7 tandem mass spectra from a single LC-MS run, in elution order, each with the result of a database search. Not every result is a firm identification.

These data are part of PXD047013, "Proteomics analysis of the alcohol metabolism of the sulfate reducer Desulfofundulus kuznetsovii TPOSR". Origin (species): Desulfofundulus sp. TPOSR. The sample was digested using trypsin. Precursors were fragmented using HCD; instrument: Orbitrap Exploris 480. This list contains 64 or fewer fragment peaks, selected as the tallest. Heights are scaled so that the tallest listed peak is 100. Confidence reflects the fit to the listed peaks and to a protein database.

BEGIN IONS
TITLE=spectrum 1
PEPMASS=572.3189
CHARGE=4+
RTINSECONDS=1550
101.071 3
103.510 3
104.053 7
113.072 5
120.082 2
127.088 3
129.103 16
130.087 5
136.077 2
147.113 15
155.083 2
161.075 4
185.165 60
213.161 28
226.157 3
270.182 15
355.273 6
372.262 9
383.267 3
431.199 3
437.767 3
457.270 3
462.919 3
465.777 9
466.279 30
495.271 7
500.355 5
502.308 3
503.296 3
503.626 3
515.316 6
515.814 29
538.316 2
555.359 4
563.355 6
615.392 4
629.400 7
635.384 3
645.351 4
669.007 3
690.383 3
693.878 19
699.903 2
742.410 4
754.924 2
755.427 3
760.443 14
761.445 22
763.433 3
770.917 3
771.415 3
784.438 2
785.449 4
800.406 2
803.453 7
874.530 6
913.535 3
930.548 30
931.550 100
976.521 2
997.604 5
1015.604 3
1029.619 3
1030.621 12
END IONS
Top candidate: M[Oxidation]KLLIMGPPGAGKGTQAEMLVK
How sure: high, 90%
Fragment annotation:
  147.11 y1
  690.38 y6
  976.52 y9
  645.35 y13^2
  693.88 y14^2
  462.92 y14^3
  742.41 y15^2
  495.27 y15^3
  770.92 y16^2
  502.31 b4
  615.39 b5
  803.45 b7
  129.10 y1-H2O
  130.09 y1-NH3
  785.45 b7-H2O
  101.07 imm(Q)
  104.05 imm(M)
  771.42 y16^2 M+1

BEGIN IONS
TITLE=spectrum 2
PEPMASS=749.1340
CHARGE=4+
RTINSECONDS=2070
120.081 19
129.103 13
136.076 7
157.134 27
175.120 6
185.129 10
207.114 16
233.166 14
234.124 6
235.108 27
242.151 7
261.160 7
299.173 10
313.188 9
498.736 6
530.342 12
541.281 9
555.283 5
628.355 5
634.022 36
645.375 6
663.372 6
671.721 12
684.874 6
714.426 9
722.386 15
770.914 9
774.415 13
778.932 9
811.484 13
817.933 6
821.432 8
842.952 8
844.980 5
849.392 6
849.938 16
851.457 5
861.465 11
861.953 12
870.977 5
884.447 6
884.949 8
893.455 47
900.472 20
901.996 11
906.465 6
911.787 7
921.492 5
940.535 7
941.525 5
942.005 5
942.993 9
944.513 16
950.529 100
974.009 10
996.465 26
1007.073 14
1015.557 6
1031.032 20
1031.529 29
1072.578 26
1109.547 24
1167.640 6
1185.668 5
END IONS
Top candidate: FLMDRGFELVSGGTDNHLM[Oxidation]LVDLRNK
How sure: high, 90%
Fragment annotation:
  530.34 y4
  645.38 y5
  684.87 y11^2
  821.43 y14^2
  849.94 y15^2
  893.46 y16^2
  942.99 y17^2
  261.16 b2
  996.47 b8
  498.74 b8^2
  1109.55 b9
  555.28 b9^2
  911.79 b24^3
  129.10 y1-H2O
  817.93 y15-CH4SO^2
  884.45 y16-H2O^2
  884.95 y16-NH3^2
  233.17 a2
  120.08 imm(F)

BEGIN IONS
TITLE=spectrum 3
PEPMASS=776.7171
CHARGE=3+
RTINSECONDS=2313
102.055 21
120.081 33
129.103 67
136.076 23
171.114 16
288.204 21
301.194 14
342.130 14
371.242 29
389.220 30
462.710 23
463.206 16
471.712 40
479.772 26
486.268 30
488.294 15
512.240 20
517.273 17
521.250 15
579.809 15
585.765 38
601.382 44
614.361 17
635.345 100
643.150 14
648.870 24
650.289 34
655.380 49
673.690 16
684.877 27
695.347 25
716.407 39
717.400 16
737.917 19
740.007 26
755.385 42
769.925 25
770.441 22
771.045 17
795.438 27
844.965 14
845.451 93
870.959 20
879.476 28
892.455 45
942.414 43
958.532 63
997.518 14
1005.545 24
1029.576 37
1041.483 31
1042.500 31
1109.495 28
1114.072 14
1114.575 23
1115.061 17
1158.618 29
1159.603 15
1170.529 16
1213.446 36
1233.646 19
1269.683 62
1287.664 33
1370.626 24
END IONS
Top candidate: M[Oxidation]EFRFNTVEEAIEDIRQGK
How sure: very high, 99%
Fragment annotation:
  488.29 y4
  601.38 y5
  301.19 y5^2
  716.41 y6
  845.45 y7
  958.53 y8
  479.77 y8^2
  1029.58 y9
  1158.62 y10
  579.81 y10^2
  1287.66 y11
  942.41 b7
  471.71 b7^2
  1041.48 b8
  521.25 b8^2
  1170.53 b9
  585.77 b9^2
  650.29 b10^2
  1370.63 b11
  129.10 y1-H2O
  462.71 b7-H2O^2
  463.21 b7-NH3^2
  512.24 b8-H2O^2
  755.39 precursor-CH4SO^3
  771.05 precursor-NH3^3
  102.06 imm(E)
  120.08 imm(F)

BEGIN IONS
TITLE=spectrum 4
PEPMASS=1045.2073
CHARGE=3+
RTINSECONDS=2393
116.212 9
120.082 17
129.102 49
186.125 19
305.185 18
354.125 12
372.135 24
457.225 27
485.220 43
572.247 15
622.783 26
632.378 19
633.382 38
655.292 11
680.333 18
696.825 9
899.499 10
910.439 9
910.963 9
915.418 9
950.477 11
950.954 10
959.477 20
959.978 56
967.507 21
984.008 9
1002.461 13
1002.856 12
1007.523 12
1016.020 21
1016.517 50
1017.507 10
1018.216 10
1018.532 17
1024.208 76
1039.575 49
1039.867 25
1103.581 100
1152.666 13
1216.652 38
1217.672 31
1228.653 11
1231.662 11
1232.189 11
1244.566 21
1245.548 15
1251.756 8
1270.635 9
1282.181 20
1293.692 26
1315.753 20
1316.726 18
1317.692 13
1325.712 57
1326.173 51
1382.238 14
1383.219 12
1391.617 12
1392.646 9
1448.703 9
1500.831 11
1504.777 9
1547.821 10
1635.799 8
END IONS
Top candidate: M[Oxidation]SHISTGGGASLEFLEGKVLPGVAVLM[Oxidation]DTGK
How sure: high, 90%
Fragment annotation:
  305.19 y3
  680.33 y6
  1103.58 y11
  1216.65 y12
  1315.75 y13
  1500.83 y15
  372.14 b3
  485.22 b4
  572.25 b5
  1244.57 b13
  622.78 b13^2
  1391.62 b14
  959.48 b19^2
  1016.02 b20^2
  129.10 y1-H2O
  186.13 y2-H2O
  1152.67 y12-CH4SO
  354.13 b3-H2O
  655.29 b6-H2O
  950.48 b19-H2O^2
  950.95 b19-NH3^2
  457.23 a4
  120.08 imm(F)
  1016.52 b20^2 M+1

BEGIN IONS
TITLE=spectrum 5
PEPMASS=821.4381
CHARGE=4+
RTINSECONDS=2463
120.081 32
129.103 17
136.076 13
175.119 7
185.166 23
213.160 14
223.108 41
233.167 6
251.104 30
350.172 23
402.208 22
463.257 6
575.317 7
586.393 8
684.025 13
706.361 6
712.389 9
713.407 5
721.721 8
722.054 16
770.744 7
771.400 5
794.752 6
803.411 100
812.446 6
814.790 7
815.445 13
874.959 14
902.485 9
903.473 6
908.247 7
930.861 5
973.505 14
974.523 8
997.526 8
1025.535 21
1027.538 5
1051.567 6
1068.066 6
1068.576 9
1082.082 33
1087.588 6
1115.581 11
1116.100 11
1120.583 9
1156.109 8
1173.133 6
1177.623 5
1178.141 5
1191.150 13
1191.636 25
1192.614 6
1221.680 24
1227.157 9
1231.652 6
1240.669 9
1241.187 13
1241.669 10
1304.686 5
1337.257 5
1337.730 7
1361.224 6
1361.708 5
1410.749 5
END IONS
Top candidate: RLPFTTKQDLRDNYPFGLFAVPMSDVVR
How sure: high, 90%
Fragment annotation:
  175.12 y1
  575.32 y5
  706.36 y6
  803.41 y7
  402.21 y7^2
  902.49 y8
  973.51 y9
  1120.58 y10
  1087.59 b9
  874.96 b14^2
  1025.54 b17^2
  684.03 b17^3
  1082.08 b18^2
  721.72 b18^3
  770.74 b19^3
  1240.67 b21^2
  903.47 b23^3
  1231.65 b21-H2O^2
  350.17 internal FTT
  120.08 imm(F)
  136.08 imm(Y)
  722.05 b18^3 M+1

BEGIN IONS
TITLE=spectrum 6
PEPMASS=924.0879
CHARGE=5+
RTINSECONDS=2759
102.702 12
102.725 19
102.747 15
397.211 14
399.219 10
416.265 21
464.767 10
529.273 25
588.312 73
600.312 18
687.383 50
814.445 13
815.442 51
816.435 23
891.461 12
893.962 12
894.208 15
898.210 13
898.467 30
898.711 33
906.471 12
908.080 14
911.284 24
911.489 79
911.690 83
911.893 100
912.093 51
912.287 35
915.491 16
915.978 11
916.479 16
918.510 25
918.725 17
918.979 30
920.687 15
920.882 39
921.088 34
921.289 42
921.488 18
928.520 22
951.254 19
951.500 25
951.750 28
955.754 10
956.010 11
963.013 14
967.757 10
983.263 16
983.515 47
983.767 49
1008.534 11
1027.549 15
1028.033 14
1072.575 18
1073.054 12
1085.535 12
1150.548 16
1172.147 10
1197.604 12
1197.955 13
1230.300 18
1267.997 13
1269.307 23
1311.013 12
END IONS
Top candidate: M[Oxidation]NLRPEEISSIIRQQIEKYQAQIEM[Oxidation]RDVGTVIQVGDGIAR
How sure: high, 90%
Fragment annotation:
  416.27 y4
  588.31 y6
  687.38 y7
  815.44 y8
  928.52 y9
  464.77 y9^2
  916.48 y17^2
  1072.58 y20^2
  906.47 b15^2
  963.01 b16^2
  1027.55 b17^2
  891.46 b22^3
  1230.30 b31^3
  1268.00 b32^3
  399.22 y8-H2O^2
  911.49 y9-NH3
  1028.03 y19-H2O^2
  911.28 precursor-CH4SO^5
  920.69 precursor-NH3^5
  920.88 precursor-NH3^5 M+1
  921.09 precursor-NH3^5 M+2
  921.29 precursor-NH3^5 M+3

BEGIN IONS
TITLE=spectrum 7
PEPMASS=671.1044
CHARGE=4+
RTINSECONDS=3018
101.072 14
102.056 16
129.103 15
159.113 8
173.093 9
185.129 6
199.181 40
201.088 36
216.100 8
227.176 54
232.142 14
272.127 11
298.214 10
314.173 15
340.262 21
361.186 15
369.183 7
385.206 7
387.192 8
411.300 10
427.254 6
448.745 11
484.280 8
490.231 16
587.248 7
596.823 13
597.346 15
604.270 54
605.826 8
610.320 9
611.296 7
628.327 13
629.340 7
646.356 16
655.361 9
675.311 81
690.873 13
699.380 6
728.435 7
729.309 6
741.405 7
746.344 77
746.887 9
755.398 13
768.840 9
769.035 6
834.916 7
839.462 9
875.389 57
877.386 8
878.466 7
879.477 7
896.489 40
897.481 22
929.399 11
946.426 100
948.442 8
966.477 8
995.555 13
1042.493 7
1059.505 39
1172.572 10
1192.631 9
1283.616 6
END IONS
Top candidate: ILLAGEGGQGVQSVAEILAEAANEEGR
How sure: low, 50%
Other possibilities: ILLAGEGGQGVQSVAEIIAEAANEEGR - low, 50%
The I/L forms fit the peaks equally well.
Fragment annotation under the best match:
  232.14 y2
  361.19 y3
  490.23 y4
  604.27 y5
  675.31 y6
  746.34 y7
  875.39 y8
  946.43 y9
  1059.51 y10
  227.18 b2
  340.26 b3
  411.30 b4
  839.46 b9
  896.49 b10
  995.56 b11
  587.25 y5-NH3
  729.31 y7-NH3
  929.40 y9-NH3
  1042.49 y10-NH3
  1283.62 y12-H2O
  834.92 y16-H2O^2
  878.47 b10-H2O
  1192.63 b13-H2O
  199.18 a2
  173.09 internal AE-CO
  185.13 internal LA
  201.09 internal AE
  216.10 internal QS
  272.13 internal AEA
  298.21 internal LLA
  314.17 internal AEI
  387.19 internal SVAE
  427.25 internal AEIL
  101.07 imm(Q)
  102.06 imm(E)
  879.48 b10-H2O M+1